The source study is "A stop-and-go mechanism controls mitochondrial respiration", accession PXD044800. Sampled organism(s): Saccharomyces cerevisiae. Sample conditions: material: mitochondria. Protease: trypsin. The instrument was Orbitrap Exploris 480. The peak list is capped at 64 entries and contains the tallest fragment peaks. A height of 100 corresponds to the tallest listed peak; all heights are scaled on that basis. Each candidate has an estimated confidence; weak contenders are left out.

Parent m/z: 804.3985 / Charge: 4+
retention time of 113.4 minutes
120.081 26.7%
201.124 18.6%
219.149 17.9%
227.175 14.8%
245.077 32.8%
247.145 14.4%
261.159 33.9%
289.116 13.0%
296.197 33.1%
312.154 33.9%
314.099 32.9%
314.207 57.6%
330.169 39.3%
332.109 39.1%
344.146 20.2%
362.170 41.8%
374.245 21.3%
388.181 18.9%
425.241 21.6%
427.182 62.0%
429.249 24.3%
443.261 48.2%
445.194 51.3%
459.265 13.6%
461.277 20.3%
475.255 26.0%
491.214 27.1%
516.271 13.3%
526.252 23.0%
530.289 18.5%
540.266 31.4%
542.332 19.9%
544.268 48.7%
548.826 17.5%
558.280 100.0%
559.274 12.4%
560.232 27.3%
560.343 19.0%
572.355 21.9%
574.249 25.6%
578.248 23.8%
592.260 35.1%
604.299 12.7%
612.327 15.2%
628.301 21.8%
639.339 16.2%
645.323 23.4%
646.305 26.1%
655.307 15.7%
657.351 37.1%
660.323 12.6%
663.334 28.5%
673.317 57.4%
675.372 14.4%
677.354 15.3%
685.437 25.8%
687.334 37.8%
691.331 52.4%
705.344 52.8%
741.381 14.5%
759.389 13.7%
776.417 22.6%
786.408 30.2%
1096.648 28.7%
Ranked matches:
  SSNVVYLPSQHSGGGNSESSGSPNSLLLNIGR: low
Neutral mass: 3213.565 Da
Fragment ions:
  459.265 y4
  572.355 y5
  685.437 y6
  1096.648 y10
  548.826 y10++
  289.116 b3
  388.181 b4